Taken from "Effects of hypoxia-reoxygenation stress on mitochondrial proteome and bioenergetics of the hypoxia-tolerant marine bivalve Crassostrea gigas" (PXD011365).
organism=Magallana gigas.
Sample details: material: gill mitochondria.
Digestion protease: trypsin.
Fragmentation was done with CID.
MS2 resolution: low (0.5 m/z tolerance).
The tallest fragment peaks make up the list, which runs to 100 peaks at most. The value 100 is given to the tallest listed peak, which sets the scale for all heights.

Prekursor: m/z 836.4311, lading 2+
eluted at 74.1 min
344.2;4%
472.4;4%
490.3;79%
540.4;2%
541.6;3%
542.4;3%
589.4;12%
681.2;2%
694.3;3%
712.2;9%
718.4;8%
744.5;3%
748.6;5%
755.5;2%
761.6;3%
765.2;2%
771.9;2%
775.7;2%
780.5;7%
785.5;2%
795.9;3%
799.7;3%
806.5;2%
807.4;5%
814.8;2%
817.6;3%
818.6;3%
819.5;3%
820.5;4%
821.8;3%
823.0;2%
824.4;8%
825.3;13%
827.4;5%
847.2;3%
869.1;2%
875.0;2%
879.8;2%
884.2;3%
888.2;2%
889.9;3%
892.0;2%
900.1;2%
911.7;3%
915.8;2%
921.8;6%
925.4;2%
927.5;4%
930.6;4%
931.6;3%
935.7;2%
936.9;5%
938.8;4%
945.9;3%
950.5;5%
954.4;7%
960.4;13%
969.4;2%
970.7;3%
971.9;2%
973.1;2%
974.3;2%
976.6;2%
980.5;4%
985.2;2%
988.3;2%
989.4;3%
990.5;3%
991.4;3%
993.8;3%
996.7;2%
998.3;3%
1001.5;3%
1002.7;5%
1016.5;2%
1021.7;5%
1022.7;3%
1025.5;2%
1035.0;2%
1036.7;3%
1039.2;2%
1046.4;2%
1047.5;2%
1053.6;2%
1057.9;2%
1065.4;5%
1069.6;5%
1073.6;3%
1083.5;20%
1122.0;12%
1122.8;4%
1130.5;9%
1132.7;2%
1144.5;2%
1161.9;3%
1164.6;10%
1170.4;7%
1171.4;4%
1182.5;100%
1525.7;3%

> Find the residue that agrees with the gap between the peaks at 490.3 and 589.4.
The gap amounts to 99.1; the matching residue is valine (V) at residue mass 99.1.

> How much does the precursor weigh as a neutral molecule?
By the relation M = (m/z − 1.00728) × 2, M is 1670.848 Da.

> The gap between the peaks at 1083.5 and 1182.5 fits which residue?
They sit 99.0 apart, and that matches valine (V) (residue mass 99.1).

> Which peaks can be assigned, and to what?
mz,ion
490.3,y4
589.4,y5
718.4,y6
847.2,y7
960.4,y8
1073.6,y9
1130.5,y10
712.2,b7
825.3,b8
954.4,b9
1083.5,b10
1182.5,b11
1525.7,b14
694.3,b7-H2O
807.4,b8-H2O
1065.4,b10-H2O
1164.6,b11-H2O

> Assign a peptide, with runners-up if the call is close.
#1 AIEDLGLLEEVPMDK (prob. 99%)

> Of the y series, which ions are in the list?
y4, y5, y6, y7, y8, y9 and y10.

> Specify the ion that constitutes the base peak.
m/z 1182.5 is labelled b11, which refers to the first 11 residues (AIEDLGLLEEV), charge 1+.

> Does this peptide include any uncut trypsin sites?
None present.

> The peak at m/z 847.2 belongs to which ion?
m/z 847.2 represents y7, namely the last 7 residues (EEVPMDK), charge 1+.